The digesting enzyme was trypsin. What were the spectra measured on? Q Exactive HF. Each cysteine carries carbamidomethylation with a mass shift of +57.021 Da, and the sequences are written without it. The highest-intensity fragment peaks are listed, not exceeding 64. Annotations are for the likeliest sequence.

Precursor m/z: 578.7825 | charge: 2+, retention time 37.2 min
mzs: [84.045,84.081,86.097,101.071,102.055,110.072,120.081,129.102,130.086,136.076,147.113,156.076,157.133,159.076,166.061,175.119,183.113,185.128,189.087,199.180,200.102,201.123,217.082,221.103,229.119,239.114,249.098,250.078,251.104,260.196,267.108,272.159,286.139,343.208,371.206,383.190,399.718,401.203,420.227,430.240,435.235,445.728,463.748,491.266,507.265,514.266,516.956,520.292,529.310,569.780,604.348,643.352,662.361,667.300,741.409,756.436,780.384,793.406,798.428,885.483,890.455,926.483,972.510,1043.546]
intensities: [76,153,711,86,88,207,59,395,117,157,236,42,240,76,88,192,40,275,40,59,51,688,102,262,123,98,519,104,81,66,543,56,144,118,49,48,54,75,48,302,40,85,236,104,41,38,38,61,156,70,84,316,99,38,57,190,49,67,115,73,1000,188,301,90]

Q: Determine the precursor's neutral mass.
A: 1155.550 Da, the result of (m/z minus 1.00728) times 2.

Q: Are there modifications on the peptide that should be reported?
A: The answer is no.

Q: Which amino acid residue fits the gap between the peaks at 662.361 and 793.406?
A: The two peaks differ by 131.045; this matches methionine (M), residue mass 131.040.

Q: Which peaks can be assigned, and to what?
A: 84.045 (Imm-E-H2O), 86.097 (Imm-L/I), 102.055 (a1), 110.072 (Imm-H), 175.119 (y1), 239.114 (a2), 249.098 (b2-H2O), 267.108 (b2), 445.728 (y7 2+), 514.266 (y8 2+), 569.780 (p-H2O 2+), 662.361 (y5), 793.406 (y6), 890.455 (y7)

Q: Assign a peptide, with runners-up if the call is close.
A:
- EHPMSTWIR, 98%
Apparently also in the isolation window: DIGAGHLACIK/2 at m/z 577.80, with 147.113 (y1), 229.119 (b2), 260.196 (y2), 286.139 (b3), 420.227 (y3), 491.266 (y4), 604.348 (y5), 741.409 (y6), 798.428 (y7), 926.483 (y9)